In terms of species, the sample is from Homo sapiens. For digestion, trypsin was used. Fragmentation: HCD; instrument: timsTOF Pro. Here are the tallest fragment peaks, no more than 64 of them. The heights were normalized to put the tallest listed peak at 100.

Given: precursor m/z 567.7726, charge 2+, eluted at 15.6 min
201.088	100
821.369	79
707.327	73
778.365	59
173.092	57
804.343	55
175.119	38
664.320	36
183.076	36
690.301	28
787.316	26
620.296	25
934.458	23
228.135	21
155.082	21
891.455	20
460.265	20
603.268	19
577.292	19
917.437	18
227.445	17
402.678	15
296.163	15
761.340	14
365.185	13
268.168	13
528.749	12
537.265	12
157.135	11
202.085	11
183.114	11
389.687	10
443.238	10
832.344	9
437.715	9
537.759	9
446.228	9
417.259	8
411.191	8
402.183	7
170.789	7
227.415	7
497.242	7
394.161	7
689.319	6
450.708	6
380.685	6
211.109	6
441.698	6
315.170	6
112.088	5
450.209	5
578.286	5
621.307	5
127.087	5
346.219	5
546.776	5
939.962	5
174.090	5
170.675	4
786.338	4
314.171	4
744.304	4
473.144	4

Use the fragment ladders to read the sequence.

The precursor at m/z 567.7726, charge 2+, has a neutral mass of 1133.531 Da.

y ions in order from the C-terminus, measured from water plus a proton (19.018):
y1 175.119: +156.101 = R
y2 346.219: +171.100 = K(+43.01)
y3 460.265: +114.046 = N
y4 620.296: +160.031 = C(+57.02)
y5 707.327: +87.031 = S
y6 821.369: +114.042 = N
y7 934.458: +113.089 = L/I
Remainder from the last y ion to MH+: 200.08 = a gap consistent with A + E

The b ions, taken from the N-terminus, build up from a proton (1.007):
b2 201.088: +200.081 = a gap consistent with A + E
b3 314.171: +113.083 = L/I

Reading, N- to C-terminus: <gap 200.081>LNSC(+57.02)NK(+43.01)R (unresolved stretches are given as masses). Any L could be I.

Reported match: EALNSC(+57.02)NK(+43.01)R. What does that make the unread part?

The gap of 200.081 is EA, calculated 200.080.
Peptide mass: 1133.525 Da (calculated).

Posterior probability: 90%
Fragment ions: 112.088 Imm-R-NH3, 173.092 a(2), 175.119 y(1), 183.076 b(2)-H2O, 201.088 b(2), 202.085 internal NS, 228.135 internal LN, 296.163 b(3)-H2O, 314.171 b(3), 315.170 internal LNS, 346.219 y(2), 402.183 y(6)-H2O++, 402.678 y(6)-NH3++, 411.191 y(6)++, 443.238 y(3)-NH3, 460.265 y(3), 497.242 b(5)-H2O, 603.268 y(4)-NH3, 620.296 y(4), 689.319 y(5)-H2O, 690.301 y(5)-NH3, 707.327 y(5), 804.343 y(6)-NH3, 821.369 y(6), 917.437 y(7)-NH3, 934.458 y(7)